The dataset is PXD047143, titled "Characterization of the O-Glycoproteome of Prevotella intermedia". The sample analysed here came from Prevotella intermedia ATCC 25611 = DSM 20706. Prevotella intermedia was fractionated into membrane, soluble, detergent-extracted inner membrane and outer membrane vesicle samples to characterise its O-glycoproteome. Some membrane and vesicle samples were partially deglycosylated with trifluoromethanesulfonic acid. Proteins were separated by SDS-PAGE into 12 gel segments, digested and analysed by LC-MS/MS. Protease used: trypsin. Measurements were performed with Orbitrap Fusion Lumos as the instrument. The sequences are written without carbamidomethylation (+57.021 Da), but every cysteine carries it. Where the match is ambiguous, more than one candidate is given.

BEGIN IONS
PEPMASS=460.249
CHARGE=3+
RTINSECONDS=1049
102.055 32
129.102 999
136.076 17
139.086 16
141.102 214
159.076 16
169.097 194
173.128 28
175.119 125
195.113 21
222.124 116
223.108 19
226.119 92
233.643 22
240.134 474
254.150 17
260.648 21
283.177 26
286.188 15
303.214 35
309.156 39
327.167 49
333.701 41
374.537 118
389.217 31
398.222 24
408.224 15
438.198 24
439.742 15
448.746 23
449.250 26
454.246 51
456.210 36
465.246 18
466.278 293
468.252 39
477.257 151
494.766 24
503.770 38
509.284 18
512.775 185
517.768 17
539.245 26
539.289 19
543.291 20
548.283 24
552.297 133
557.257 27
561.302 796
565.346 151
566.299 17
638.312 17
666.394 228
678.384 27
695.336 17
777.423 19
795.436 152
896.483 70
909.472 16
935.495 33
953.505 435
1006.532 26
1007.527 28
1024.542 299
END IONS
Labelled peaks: y10²⁺ (561.302); b2-H2O (240.134); y8 (953.505); y9 (1024.542); y3 (466.278); y5 (666.394); b3-H2O²⁺ (169.097); y9²⁺ (512.775); y6 (795.436); y8²⁺ (477.257); y4 (565.346); y10-H2O²⁺ (552.297); y1 (175.119); y10³⁺ (374.537); internal PAG (226.119); y7 (896.483); precursor-H2O³⁺ (454.246); internal PAGT (327.167); y5²⁺ (333.701); y8-H2O²⁺ (468.252); y9-H2O²⁺ (503.770); internal PAGTE (456.210); y2 (303.214); y8-H2O (935.495); a1 (102.055); y6-H2O²⁺ (389.217); y9-H2O 13C (1007.527); internal PAGTET (557.257); y9-H2O (1006.532); y4²⁺ (283.177); y3-NH3 (449.250); y6²⁺ (398.222); y7²⁺ (448.746); y3²⁺ (233.643); y6-H2O (777.423); b5-H2O (465.246); immonium Y (136.076); b7-H2O (695.336); b6-H2O (566.299); internal GT (159.076); y2-NH3 (286.188); y7-H2O²⁺ (439.742); b4-H2O (408.224)
Leading candidate: EKPAGTETVYKR [very high, 99%]
Theoretical neutral mass: 1377.7252 Da
Intensity explained: 73%
Bonds covered: 10 of 11
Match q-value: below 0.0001
Observed mass: 1377.725 Da
Order taken from the database: E1-K2